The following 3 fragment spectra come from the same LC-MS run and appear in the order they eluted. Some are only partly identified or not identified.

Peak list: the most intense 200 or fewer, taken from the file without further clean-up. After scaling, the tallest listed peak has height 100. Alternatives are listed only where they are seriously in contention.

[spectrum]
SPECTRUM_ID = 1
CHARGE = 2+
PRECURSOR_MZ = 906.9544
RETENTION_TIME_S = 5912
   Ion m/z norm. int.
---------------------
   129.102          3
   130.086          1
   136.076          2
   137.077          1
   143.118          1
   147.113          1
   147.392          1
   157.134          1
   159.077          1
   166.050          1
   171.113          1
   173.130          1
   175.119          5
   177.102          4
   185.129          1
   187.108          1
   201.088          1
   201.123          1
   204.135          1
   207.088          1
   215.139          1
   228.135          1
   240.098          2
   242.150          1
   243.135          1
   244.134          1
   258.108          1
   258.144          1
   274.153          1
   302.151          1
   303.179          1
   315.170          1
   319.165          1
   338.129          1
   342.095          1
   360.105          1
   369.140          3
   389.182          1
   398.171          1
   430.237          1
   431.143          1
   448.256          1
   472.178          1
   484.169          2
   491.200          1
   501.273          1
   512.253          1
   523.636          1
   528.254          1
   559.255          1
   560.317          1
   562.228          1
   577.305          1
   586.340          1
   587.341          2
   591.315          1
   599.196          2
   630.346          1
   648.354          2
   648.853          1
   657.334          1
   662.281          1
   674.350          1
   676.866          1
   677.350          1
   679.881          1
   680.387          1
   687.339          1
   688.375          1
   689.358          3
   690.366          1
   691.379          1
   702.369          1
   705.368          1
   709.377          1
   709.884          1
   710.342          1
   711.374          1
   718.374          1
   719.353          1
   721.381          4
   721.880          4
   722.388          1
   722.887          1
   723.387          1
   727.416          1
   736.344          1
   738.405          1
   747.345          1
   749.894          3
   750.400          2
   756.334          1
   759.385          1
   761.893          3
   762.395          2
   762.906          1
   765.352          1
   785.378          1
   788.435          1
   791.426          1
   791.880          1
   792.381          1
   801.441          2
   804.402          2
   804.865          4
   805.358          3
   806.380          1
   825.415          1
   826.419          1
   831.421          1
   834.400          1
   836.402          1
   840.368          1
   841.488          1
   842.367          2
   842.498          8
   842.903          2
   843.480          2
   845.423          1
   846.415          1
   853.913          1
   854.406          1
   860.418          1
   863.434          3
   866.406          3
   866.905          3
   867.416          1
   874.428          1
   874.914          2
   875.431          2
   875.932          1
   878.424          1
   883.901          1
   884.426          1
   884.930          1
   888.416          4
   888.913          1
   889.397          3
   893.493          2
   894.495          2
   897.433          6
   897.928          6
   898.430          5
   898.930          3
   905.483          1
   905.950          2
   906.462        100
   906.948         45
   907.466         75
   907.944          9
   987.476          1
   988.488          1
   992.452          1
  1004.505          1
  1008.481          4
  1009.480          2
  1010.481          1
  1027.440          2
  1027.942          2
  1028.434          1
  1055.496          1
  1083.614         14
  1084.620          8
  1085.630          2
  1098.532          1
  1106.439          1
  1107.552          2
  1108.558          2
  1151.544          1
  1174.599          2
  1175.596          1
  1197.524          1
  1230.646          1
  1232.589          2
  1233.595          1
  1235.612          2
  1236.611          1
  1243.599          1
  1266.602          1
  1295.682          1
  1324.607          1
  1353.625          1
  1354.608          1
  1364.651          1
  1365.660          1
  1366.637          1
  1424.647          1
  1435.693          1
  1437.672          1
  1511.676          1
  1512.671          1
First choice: KTFAEQVTTEEMNKR as its M+1 isotope
Probability correct: 99%
Calculated mass: 1810.8883 Da
Explained peaks: 175.12 y1, 448.26 b4, 577.31 b5, 677.35 y5, 687.34 b6-H2O, 705.37 b6, 791.88 y13++, 792.38 y13++ isotope, 806.38 y6, 897.43 parent-H2O++, 897.93 parent-H2O++ isotope, 898.43 parent-H2O++ 2nd isotope, 898.93 parent-H2O++ 3rd isotope, 906.46 parent++, 1008.48 y8, 1009.48 y8 isotope, 1010.48 y8 2nd isotope, 1107.55 y9, 1108.56 y9 isotope, 1235.61 y10, 1236.61 y10 isotope, 1364.65 y11, 1365.66 y11 isotope, 1435.69 y12

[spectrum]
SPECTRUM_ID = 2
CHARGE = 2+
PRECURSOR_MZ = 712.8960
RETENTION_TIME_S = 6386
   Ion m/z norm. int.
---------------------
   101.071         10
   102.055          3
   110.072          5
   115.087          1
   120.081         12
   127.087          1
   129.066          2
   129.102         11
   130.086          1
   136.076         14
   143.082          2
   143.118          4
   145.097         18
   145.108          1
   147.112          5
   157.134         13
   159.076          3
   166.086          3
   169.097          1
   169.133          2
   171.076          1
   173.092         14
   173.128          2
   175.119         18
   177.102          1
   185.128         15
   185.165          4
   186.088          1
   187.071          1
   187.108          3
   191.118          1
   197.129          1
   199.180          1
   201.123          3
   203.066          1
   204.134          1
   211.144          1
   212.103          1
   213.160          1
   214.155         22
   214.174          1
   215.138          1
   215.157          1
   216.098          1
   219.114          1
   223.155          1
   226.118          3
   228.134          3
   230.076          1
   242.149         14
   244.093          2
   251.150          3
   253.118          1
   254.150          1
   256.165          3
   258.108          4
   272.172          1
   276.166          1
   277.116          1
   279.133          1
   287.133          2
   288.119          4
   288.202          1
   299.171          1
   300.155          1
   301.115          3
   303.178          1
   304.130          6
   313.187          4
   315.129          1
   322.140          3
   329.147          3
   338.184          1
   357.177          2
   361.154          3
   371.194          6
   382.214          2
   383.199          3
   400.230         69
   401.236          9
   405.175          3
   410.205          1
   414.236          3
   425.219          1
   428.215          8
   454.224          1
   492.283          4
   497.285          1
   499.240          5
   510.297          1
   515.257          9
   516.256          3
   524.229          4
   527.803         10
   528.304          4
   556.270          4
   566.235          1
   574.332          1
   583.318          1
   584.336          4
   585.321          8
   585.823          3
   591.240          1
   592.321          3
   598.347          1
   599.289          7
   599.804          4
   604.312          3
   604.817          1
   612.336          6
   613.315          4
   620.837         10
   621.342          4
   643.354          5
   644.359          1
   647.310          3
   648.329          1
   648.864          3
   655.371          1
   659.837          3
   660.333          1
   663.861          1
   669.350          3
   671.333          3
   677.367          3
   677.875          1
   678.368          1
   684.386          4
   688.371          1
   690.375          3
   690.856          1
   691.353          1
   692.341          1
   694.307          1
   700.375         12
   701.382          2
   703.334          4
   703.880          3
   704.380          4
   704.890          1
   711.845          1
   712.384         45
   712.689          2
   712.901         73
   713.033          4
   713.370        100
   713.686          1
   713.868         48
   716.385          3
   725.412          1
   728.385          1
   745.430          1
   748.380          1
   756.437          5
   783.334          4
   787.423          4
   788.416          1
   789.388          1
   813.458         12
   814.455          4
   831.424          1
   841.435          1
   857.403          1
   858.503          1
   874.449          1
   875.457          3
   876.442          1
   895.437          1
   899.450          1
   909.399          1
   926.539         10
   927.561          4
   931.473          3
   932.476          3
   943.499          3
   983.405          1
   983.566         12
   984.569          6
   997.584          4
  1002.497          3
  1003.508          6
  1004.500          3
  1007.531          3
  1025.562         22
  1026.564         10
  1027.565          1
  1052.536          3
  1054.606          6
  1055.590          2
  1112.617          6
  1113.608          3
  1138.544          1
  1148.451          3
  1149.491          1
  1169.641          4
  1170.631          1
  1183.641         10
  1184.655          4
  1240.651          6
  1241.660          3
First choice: ALADAGLLK[Carbamidomethyl]DPQR
Probability correct: 75%
Could also be: something else - 25%
Explained peaks: 101.07 imm. Q, 129.07 int AG, 157.13 a2, 159.08 int AD-CO, 175.12 y1, 185.13 b2, 187.07 int AD, 226.12 int PQ, 242.15 int AGL, 244.09 int DAG, 256.17 b3, 258.11 int ADA, 300.16 int LAD, 303.18 y2, 315.13 int ADAG, 357.18 int DAGL, 371.19 b4, 383.20 y3-NH3, 400.23 y3, 401.24 y3 isotope, 414.24 int LK[Carbamidomethyl]D, 492.28 y8++, 515.26 y4, 516.26 y4 isotope, 527.80 y9++, 528.30 y9++ isotope, 584.34 a7, 585.32 y10++, 585.82 y10++ isotope, 612.34 b7, 620.84 y11++, 621.34 y11++ isotope, 700.38 y5, 701.38 y5 isotope, 704.38 parent-NH3++, 712.90 parent++, 725.41 b8, 813.46 y6, 814.46 y6 isotope, 926.54 y7, 983.57 y8, 984.57 y8 isotope, 1025.56 b10, 1026.56 b10 isotope, 1027.57 b10 2nd isotope, 1054.61 y9, 1169.64 y10, 1240.65 y11, 1241.66 y11 isotope

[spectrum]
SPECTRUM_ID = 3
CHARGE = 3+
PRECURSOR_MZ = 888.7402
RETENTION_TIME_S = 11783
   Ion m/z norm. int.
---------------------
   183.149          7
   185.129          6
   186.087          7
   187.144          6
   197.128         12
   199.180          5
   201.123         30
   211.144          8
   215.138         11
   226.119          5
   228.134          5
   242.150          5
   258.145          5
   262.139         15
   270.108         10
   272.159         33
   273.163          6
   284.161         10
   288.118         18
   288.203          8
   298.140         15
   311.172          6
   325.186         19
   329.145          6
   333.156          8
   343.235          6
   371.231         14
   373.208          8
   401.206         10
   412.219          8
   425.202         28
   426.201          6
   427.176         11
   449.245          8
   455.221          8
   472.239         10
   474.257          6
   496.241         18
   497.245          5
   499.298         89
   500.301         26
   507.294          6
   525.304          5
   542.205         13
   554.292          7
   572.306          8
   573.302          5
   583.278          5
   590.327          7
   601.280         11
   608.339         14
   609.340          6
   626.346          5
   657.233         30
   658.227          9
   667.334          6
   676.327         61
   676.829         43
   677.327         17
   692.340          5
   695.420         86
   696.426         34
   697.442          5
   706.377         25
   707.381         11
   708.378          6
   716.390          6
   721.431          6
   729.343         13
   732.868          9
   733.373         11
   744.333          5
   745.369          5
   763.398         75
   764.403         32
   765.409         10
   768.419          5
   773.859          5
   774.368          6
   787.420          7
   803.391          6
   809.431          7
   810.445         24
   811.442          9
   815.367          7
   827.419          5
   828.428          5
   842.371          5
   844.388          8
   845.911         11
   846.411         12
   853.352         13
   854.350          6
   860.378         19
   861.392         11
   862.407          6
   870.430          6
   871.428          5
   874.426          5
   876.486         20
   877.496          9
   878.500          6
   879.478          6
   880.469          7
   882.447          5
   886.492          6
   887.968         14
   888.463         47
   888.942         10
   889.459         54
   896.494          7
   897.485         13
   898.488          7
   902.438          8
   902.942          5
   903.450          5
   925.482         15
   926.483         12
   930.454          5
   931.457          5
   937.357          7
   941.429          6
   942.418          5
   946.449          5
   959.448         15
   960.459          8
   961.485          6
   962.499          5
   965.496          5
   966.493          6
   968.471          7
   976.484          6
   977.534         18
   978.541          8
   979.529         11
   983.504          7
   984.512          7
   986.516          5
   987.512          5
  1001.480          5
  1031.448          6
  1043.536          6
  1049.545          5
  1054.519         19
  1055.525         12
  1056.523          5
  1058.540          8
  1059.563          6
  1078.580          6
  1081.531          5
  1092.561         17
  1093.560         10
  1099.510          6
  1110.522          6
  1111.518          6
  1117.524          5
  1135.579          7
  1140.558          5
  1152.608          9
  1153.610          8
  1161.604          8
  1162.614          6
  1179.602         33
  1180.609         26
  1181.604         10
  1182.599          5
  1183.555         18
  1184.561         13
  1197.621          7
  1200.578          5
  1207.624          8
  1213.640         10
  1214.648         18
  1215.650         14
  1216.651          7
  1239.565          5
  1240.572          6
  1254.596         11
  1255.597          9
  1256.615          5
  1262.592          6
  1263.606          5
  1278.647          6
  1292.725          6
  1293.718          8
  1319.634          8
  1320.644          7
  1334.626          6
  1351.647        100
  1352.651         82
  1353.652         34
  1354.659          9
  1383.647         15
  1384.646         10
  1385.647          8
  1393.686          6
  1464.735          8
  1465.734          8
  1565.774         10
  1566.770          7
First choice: ATDLAEQMVGTYGM[Oxidation]SDTLGPLAYDK as its M+1 isotope
Probability correct: 90%
Calculated mass: 2662.2142 Da
Explained peaks: 258.15 int VGT, 262.14 y2, 270.11 b3-H2O, 272.16 int TLG, 273.16 int TLG isotope, 288.12 b3, 329.15 int AEQ, 373.21 a4, 401.21 b4, 425.20 y3, 426.20 y3 isotope, 472.24 b5, 496.24 y4, 497.25 y4 isotope, 583.28 b6-H2O, 601.28 b6, 692.34 y13++, 706.38 y6, 707.38 y6 isotope, 729.34 b7, 763.40 y7, 764.40 y7 isotope, 765.41 y7 2nd isotope, 773.86 y14++, 774.37 y14++ isotope, 815.37 y15-H2O++, 842.37 b8-H2O, 844.39 y16-NH3++, 860.38 b8, 870.43 y17-CH4SO++, 876.49 y8, 877.50 y8 isotope, 878.50 y8 2nd isotope, 902.44 y17++, 902.94 y17++ isotope, 903.45 y17++ 2nd isotope, 931.46 a9, 941.43 b9-H2O, 942.42 b9-NH3, 959.45 b9, 960.46 b9 isotope, 977.53 y9, 978.54 y9 isotope, 1092.56 y10, 1093.56 y10 isotope, 1099.51 b11-H2O, 1117.52 b11, 1179.60 y11, 1180.61 y11 isotope, 1181.60 y11 2nd isotope, 1182.60 y11 3rd isotope, 1262.59 b12-H2O, 1263.61 b12-H2O isotope, 1383.65 y13, 1384.65 y13 isotope, 1385.65 y13 2nd isotope

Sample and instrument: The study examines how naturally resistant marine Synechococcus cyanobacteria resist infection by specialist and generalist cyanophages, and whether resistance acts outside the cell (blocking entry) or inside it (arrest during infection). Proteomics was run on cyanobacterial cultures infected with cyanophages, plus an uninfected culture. Protein digestion was performed with trypsin. Note that the data were acquired on Q Exactive with HCD fragmentation.